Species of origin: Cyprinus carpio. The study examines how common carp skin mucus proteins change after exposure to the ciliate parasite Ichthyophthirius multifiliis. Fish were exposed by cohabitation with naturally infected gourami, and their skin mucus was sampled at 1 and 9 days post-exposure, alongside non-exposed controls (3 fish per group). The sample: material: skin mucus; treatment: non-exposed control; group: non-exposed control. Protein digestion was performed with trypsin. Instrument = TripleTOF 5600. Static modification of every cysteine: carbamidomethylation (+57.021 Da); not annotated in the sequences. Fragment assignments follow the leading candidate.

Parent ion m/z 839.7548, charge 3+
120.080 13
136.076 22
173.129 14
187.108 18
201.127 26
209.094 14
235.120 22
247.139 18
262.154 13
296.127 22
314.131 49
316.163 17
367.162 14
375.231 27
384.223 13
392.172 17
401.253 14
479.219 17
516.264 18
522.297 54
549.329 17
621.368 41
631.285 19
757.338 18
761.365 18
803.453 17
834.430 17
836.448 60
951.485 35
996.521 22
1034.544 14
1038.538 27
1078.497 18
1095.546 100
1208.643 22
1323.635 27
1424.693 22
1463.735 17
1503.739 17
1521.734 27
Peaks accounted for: 1095.546: y10+ | 836.448: y7+ | 522.297: y4+ | 314.131: int. PTD | 621.368: y5+ | 951.485: y8+ | 1521.734: y14+ | 375.231: y3+ | 1323.635: y12+ | 1038.538: y9+ | 136.076: imm(Y) | 1208.643: y11+ | 996.521: b9+ | 1424.693: y13+ | 1078.497: y10-NH3+ | 187.108: int. VS | 247.139: b2+ | 761.365: y14++ | 316.163: b3-H2O+ | 1503.739: y14-H2O+ | 120.080: imm(F) | 262.154: y2+
Peptide matches:
- FVSISDLYAPTDLGSDSQVFISR | 0.99
Modified residues: none | Formula: C113H173N27O38 | Calculated monoisotopic mass: 2516.2435 Da | Error: -0.4 ppm | Matched intensity: 68% | Order not fixed by the main ion series: F1-V2, S3-A9, S17-Q18, S22-R23